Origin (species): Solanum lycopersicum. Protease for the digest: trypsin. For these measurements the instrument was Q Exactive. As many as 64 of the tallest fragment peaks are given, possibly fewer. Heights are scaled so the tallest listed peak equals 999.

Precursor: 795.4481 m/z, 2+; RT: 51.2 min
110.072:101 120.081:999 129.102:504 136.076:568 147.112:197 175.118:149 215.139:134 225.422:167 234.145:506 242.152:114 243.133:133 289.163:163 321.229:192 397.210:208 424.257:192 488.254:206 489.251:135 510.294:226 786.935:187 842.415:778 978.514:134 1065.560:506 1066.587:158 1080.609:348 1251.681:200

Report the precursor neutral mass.
1588.882 Da, which is the difference m/z − 1.00728 multiplied by 2.

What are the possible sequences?
* KPLSVSPGNTVLYSK (99%)

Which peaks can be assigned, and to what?
147.112 -> y1, 234.145 -> y2, 397.210 -> y3, 510.294 -> y4, 1065.560 -> y10, 1080.609 -> b11, 129.102 -> y1-H2O, 321.229 -> b3-H2O, 786.935 -> precursor-NH3^2, 136.076 -> Y immonium

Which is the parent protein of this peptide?
20 kDa chaperonin, chloroplastic (Cpn21, Q9M5A8), residues 212 to 226.

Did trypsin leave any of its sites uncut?
The peptide contains none.

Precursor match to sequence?
The deviation from the calculated m/z of 795.4485 is -0.5 ppm.